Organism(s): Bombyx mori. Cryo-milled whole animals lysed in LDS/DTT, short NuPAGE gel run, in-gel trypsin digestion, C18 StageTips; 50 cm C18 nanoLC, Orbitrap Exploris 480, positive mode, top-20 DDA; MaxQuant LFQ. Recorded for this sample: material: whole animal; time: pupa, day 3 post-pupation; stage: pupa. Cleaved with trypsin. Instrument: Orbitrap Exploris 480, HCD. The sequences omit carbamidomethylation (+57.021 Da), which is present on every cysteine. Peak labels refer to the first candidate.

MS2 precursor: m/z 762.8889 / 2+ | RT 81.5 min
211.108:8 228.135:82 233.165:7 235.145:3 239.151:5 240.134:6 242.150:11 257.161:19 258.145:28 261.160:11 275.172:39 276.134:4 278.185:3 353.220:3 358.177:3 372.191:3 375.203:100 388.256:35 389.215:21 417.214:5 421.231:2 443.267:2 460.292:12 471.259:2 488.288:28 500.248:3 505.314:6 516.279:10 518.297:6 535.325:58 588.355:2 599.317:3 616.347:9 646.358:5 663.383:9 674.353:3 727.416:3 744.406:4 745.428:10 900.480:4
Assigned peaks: 235.15 a2; 516.28 y5; 900.48 y9
Top candidate: VYTNFGVLDPNTGK 60%; or something else 40%
Neutral mass: 1523.763 Da